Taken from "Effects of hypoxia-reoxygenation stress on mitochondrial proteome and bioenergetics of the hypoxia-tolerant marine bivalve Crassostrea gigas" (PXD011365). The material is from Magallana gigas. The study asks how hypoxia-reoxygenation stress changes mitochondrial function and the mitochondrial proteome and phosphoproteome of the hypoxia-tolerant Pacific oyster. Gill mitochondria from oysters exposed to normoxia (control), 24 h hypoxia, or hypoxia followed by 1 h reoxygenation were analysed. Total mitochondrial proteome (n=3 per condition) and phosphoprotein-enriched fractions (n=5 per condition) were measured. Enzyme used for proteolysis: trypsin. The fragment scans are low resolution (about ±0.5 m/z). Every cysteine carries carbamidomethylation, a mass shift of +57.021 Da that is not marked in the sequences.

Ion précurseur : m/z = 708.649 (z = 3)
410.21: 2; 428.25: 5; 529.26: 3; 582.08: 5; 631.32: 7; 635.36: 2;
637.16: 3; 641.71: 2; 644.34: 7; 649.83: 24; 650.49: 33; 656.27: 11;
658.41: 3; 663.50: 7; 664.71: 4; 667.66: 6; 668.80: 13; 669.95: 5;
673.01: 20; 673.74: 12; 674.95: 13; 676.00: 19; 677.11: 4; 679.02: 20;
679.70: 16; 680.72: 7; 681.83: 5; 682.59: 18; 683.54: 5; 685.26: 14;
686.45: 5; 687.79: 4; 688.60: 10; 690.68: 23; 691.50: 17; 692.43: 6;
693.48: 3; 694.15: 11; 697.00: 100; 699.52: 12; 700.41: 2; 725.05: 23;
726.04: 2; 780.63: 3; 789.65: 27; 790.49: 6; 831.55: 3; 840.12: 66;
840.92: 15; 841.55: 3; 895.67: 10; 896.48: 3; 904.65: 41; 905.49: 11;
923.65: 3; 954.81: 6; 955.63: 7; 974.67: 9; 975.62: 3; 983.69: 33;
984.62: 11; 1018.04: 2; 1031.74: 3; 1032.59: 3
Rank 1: ASGTETENGDATAGENKTENK, 90%
Calculated mass: 2122.9251 Da
Matched intensity: 29%
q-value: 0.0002
Protein: XK-related protein (CGI_10026220, K1QE53)
Protein positions: 447-467
Precursor neutral mass: 2122.925 Da
Annotation: 428.25 b5-H2O, 529.26 b6-H2O, 656.27 y19^3, 685.26 y20^3, 725.05 y14^2, 789.65 y15^2, 840.12 y16^2, 904.65 y17^2, 983.69 y19^2